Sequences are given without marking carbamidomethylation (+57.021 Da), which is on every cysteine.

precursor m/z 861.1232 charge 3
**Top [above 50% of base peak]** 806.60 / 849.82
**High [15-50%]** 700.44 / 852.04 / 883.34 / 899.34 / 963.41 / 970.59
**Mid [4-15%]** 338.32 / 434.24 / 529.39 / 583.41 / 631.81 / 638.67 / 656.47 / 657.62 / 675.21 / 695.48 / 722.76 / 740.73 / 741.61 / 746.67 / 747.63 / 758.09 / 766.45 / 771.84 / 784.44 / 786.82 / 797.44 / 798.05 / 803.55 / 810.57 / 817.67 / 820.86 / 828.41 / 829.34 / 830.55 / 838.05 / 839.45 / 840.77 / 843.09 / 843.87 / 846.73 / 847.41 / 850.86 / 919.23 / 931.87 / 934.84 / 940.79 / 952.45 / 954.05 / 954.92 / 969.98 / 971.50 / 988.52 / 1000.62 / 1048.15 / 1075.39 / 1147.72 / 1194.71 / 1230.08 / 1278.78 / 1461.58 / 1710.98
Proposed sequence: VGTLTAIGAVSPPGGDTSEPVSQATLR
P(correct): 90%
Modified residues: none
Mass error: +3.2 ppm
Organism: Anaerotignum neopropionicum
Order not shown by the fragments: V1-I7, P13-G15, D16-S18, P20-V21, S22-T25, L26-R27
Assignments: 338.32 y6++; 1000.62 y9+; 758.09 y15++; 806.60 y16++; 849.82 y17++; 899.34 y18++; 934.84 y19++; 963.41 y20++; 656.47 b7+; 784.44 b9+; 883.34 b10+; 970.59 b11+; 1278.78 b15+; 1710.98 b19+; 954.05 b21++; 1147.72 b25++; 700.44 y14-H2O++; 797.44 y16-H2O++; 695.48 b8-H2O+; 766.45 b9-H2O+; 952.45 b11-H2O+; 988.52 b22-H2O++; 657.62 b7+ 13C; 971.50 b11+ 13C

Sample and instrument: Species listed for the study: Acetobacterium wieringae and Anaerotignum neopropionicum DSM 3847. Conditions of this sample: strain: Acetobacterium wieringae strain JM + Anaerotignum neopropionicum DSM 3847; material: cell pellet; treatment: carbon monoxide with 20 mM acetate; medium: basal medium with 1 mM formate, 0.1 g/L yeast extract, 20 mM acetate, CO/N2/CO2 (50:30:20) headspace; time: day 15; extract: SDS lysate, in-gel trypsin digest; fraction: gel slice 2. Proteins were proteolysed with trypsin. Acquisition: CID on LTQ Orbitrap. Fragment masses are of low resolution, good to about 0.5 m/z.